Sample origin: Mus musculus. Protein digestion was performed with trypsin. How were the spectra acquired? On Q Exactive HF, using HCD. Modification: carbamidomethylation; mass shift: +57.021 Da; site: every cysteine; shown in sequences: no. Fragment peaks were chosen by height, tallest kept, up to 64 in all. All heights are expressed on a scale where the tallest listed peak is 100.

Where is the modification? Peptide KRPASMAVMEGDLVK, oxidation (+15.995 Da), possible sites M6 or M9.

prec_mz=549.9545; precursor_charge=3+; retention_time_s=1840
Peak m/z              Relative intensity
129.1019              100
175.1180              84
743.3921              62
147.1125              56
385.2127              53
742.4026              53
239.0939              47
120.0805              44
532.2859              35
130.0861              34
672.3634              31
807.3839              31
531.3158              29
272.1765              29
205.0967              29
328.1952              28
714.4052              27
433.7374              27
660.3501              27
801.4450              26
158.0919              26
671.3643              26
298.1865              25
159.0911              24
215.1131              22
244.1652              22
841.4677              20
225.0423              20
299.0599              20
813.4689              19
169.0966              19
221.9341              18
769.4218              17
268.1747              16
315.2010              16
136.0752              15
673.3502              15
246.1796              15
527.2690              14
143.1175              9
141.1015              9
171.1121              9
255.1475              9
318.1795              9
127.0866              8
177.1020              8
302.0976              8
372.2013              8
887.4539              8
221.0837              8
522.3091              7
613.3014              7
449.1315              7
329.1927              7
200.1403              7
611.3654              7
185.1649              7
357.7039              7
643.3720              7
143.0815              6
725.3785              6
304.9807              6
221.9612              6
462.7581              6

b6 at 671.3643, b7 at 742.4026 and y7 at 807.3839 will fit M9 but will not fit M6. The modification is on M9: KRPASMAVM[+15.9949]EGDLVK.

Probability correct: 99%
Annotated peaks:
ion	m/z
y1-H2O	129.1019
y1-NH3	130.0861
y1	147.1125
y2	246.1796
b2-NH3	268.1747
internal EGD	302.0976
internal M[+15.9949]EGD	449.1315
b5-H2O	522.3091
y5	531.3158
a6	643.3720
y6	660.3501
b6	671.3643
a7	714.4052
b7-NH3	725.3785
b7	742.4026
y7-CH4SO	743.3921
y7	807.3839
a8	813.4689
b8	841.4677